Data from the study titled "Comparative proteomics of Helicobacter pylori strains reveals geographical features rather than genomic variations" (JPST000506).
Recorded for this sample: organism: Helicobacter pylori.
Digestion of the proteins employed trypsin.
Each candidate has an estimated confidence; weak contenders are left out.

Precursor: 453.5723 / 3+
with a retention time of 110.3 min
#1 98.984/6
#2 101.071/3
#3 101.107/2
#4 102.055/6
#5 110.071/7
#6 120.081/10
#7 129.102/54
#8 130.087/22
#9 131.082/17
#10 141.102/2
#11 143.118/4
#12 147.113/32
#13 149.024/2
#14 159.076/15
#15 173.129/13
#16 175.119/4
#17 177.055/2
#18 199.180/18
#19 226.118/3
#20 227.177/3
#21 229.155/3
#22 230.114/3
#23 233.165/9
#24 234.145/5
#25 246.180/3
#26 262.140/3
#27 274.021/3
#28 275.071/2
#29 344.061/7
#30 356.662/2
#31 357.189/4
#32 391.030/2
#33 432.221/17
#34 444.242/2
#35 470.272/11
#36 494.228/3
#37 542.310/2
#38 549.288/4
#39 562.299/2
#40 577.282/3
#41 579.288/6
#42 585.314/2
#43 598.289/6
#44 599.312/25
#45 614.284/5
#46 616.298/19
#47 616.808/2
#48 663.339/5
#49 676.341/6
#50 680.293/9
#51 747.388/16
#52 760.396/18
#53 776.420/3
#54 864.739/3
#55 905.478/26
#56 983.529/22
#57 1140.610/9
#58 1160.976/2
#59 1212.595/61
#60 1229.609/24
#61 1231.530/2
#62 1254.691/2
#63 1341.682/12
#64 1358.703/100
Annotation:
147.113,y1 +K
262.140,y2 +D
760.396,y6
357.189,b3 +REA
470.272,b4 +L
599.312,b5 +E
983.529,b8 +LRD
549.288,b9++ +N
1212.595,b10 +D
129.102,y1-H2O
130.087,y1-NH3
598.289,b10-NH3++
1358.703,prec
101.107,immonium K
102.055,immonium E
Possible identities:
1. REALELRDNDK, probability 0.99
Modifications: none | Molecular formula: C55H95N19O21 | Calculated mass: 1357.6950 Da | Precursor error: +0.1 ppm | Matched intensity: 53% | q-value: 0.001 | From protein: Enolase (eno, P48285) | Species: Helicobacter pylori | Neutral mass: 1357.695 Da